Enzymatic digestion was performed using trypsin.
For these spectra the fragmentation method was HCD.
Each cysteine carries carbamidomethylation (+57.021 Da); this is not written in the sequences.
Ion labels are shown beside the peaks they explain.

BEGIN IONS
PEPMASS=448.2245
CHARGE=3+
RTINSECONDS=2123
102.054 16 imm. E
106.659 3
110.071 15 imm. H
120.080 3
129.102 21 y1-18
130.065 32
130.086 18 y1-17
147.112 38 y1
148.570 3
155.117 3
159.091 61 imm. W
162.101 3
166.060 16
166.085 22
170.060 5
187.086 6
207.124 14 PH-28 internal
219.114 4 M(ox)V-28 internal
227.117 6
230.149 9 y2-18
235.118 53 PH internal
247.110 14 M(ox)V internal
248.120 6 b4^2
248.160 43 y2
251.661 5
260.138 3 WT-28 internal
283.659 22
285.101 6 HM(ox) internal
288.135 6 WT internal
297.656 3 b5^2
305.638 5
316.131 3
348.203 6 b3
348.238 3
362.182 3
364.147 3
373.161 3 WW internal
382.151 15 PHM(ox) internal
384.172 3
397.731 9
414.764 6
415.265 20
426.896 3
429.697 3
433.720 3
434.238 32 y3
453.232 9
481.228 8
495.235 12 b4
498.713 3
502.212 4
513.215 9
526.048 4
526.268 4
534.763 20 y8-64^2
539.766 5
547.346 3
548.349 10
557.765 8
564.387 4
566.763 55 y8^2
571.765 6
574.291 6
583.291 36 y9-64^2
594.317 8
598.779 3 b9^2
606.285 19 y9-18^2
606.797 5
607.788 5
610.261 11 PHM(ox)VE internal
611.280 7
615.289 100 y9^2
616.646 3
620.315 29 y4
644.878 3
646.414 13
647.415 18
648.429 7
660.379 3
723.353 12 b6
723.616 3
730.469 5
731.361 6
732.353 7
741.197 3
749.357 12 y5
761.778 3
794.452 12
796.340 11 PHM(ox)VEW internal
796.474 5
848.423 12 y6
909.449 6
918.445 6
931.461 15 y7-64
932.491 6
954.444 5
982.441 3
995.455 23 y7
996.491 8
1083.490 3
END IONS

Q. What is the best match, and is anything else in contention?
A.
* LPHM(ox)VEWWTK | very high, 99%

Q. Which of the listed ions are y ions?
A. y1, y2, y3, y4, y5, y6, y7, y8 and y9.